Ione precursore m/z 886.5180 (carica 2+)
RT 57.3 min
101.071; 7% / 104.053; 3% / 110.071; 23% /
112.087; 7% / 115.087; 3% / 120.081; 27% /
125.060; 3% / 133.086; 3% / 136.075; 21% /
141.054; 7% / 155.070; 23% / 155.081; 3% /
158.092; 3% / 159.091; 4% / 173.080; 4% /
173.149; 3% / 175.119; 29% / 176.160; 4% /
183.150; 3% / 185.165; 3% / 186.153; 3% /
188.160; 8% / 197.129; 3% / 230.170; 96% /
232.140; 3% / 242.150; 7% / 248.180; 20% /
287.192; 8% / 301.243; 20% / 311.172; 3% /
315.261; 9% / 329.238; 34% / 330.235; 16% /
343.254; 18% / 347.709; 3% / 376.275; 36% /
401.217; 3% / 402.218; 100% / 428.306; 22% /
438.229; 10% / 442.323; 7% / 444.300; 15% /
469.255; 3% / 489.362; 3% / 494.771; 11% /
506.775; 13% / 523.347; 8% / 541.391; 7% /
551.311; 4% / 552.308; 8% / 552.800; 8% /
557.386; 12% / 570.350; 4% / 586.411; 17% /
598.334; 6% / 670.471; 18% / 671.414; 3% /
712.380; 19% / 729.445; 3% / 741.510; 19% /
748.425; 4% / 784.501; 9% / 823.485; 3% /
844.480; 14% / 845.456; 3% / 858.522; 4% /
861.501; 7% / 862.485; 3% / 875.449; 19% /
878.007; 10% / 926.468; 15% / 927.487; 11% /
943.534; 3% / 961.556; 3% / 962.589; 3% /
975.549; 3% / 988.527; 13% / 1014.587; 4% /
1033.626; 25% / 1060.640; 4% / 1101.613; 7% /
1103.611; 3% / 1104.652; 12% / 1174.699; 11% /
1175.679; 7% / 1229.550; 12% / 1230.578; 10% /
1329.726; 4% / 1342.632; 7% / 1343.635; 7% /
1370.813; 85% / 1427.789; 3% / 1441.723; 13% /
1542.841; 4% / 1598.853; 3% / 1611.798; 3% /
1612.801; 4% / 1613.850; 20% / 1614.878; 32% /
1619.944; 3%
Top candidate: (tmt)-GDPVNYILQVLVGR (99%)
Elemental formula: C78[13C]4H135N20[15N]O22 | Calculated mass: 1771.0195 Da | Precursor mass error: +1.1 ppm | Share of listed intensity explained: 38% | Bonds covered: 9 of 13 | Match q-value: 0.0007 | From protein: Fibronectin type III domain-containing protein 3B (FNDC3B, Q53EP0) | Position in protein: 1082-1095 | Measured neutral mass: 1771.021 Da
Identified fragments: [(175.119, "y1 +R"), (232.140, "y2 +G"), (671.414, "y6"), (784.501, "y7 +L"), (1060.640, "y9 +YI"), (1174.699, "y10 +N"), (1370.813, "y12 +PV"), (287.192, "b1 +(tmt)-G"), (402.218, "b2 +D"), (598.334, "b4 +PV"), (712.380, "b5 +N"), (875.449, "b6 +Y"), (988.527, "b7 +I"), (1101.613, "b8 +L"), (158.092, "y1-NH3"), (878.007, "precursor-NH3^2"), (311.172, "int(PVN)"), (101.071, "Q immonium"), (112.087, "R-NH3 immonium"), (136.075, "Y immonium"), (230.170, "intact tag")]

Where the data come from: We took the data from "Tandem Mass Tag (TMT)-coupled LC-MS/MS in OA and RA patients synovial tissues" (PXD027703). The sample was sourced from Homo sapiens. Synovial tissue lysed in SDT buffer (SDS, Tris, DTT), trypsin digestion, TMT labelling, high pH reversed-phase fractionation into fractions, LC-MS/MS on Q Exactive. Sample conditions: run type: fraction series; material: synovial tissue; mixed groups: rheumatoid arthritis pools and osteoarthritis pools; extract: high pH reversed-phase peptide fraction. Digested with trypsin. The spectra come from Q Exactive, and fragmentation was by HCD.